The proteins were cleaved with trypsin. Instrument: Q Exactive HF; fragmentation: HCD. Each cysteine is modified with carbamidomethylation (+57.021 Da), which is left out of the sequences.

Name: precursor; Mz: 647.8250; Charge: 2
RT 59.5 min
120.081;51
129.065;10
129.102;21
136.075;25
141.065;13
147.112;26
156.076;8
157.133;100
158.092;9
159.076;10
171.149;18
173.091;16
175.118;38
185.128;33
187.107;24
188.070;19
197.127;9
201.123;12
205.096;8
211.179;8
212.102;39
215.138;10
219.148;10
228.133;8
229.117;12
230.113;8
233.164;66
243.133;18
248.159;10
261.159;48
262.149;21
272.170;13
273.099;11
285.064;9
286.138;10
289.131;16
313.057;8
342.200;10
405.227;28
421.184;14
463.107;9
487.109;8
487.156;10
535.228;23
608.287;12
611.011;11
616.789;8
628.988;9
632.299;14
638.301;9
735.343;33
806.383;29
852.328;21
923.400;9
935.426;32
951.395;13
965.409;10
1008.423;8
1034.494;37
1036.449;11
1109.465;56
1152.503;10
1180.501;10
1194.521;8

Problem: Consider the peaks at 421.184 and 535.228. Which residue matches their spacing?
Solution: That is a gap of 114.044, so it matches asparagine (N) (residue mass 114.043).

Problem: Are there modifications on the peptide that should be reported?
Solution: The answer is no.

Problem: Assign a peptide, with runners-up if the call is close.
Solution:
1. IFVEASLNGGCK, 0.99

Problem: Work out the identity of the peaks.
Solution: imm F 120.08, y1-H2O 129.10, y1 147.11, a2 233.16, b2 261.16, y2-H2O 289.13, y4 421.18, y5 535.23, y7 735.34, y8 806.38, y9 935.43, y10 1034.49

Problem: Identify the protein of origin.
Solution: Golgi-specific brefeldin A-resistance guanine nucleotide exchange factor 1 (GBF1, Q92538), residues 1421 to 1432.

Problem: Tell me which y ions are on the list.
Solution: y1, y4, y5, y7, y8, y9 and y10.

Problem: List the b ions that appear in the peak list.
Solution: b2.

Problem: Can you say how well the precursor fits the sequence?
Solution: The computed m/z is 647.8266; the error is therefore -2.5 ppm.